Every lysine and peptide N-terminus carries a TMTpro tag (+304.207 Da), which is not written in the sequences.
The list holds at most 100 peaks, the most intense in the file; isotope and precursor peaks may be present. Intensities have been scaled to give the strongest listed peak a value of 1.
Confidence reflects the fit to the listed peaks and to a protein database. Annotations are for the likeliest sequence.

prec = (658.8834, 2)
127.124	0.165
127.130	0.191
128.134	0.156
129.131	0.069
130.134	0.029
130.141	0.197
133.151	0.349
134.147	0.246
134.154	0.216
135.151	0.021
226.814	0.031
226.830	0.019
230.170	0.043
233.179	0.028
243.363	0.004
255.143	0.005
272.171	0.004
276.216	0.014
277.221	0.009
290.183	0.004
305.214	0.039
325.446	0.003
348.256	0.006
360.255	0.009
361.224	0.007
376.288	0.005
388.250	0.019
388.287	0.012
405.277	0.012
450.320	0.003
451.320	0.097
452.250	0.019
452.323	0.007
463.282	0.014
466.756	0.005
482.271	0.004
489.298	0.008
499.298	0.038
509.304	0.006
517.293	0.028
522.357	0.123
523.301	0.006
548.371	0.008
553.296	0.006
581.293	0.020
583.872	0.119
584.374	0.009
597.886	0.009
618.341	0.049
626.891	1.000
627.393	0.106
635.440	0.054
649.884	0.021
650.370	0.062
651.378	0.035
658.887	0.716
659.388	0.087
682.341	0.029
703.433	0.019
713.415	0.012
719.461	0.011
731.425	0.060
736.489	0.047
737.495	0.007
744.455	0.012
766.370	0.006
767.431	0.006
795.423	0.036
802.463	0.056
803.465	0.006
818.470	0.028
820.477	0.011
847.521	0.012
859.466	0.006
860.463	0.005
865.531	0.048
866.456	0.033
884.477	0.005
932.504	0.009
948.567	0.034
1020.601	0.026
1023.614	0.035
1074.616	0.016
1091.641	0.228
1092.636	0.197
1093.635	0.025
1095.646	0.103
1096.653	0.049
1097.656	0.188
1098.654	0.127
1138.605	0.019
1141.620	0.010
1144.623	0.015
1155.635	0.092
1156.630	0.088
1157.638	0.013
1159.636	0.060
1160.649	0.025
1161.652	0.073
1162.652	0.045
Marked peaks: 127.124 tag reporter, 127.130 tag reporter, 128.134 tag reporter, 129.131 tag reporter, 130.134 tag reporter, 130.141 tag reporter, 133.151 tag reporter, 134.147 tag reporter, 134.154 tag reporter, 135.151 tag reporter, 255.143 y2-NH3+, 272.171 y2+, 305.214 intact tag, 466.756 b5++, 482.271 y4-NH3+, 499.298 y4+, 523.301 b6++, 649.884 p-H2O++, 650.370 p-NH3++, 658.887 p++, 659.388 p++ iso1, 703.433 b3+, 818.470 b4+, 932.504 b5+
ID: RLEDNLPR
Reliability: fairly high, 85%
Next best: none
Monoisotopic mass: 1315.7533 Da | Error: -0.8 ppm | Matched intensity: 41% | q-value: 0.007 | Observed mass: 1315.752 Da | Stretches of unproven order: R1-E3, P7-R8

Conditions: The protein sample was treated with trypsin for digestion. Instrument = Orbitrap Fusion Lumos.